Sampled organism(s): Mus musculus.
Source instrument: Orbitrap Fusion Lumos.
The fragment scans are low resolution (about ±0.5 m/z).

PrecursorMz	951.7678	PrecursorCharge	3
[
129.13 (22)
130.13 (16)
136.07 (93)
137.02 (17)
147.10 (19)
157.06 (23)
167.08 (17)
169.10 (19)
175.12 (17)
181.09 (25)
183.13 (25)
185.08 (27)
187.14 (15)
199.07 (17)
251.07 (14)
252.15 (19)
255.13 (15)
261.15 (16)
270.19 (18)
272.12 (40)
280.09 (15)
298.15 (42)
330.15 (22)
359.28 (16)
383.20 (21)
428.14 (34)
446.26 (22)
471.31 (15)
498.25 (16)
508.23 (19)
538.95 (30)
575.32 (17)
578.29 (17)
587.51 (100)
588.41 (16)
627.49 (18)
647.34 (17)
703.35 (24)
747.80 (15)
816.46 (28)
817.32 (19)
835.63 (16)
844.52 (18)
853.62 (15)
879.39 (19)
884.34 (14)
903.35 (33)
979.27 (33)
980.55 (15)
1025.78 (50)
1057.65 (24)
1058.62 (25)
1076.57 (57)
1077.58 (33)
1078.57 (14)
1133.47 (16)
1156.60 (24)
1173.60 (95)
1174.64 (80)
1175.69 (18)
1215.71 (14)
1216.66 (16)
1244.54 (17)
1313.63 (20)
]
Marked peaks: 136.07 [Y immonium], 157.06 [a2], 167.08 [b2-H2O], 175.12 [y1], 185.08 [b2], 255.13 [y2-NH3], 270.19 [a3], 272.12 [y2], 280.09 [b3-H2O], 298.15 [b3], 359.28 [y3], 446.26 [y4], 498.25 [b5], 538.95 [y9 2+], 575.32 [y5], 587.51 [y10 2+], 703.35 [y6], 816.46 [y7], 817.32 [y7 13C], 1076.57 [y9], 1077.58 [y9 13C], 1156.60 [y10-NH3], 1173.60 [y10], 1174.64 [y10 13C], 1244.54 [y11], 1313.63 [b13-H3PO4]
Possible identities: {"SPLLSAS[Phospho]HSGNVT[Phospho]PTAPPYLQESSPR": "25%", "SPLLSASHS[Phospho]GNVT[Phospho]PTAPPYLQESSPR": "25%", "SPLLS[Phospho]ASHSGNVT[Phospho]PTAPPYLQESSPR": "25%", "SPLLSAS[Phospho]HS[Phospho]GNVTPTAPPYLQESSPR": "5%"}
The peaks do not settle the modification site.
Neutral mass: 2852.282 Da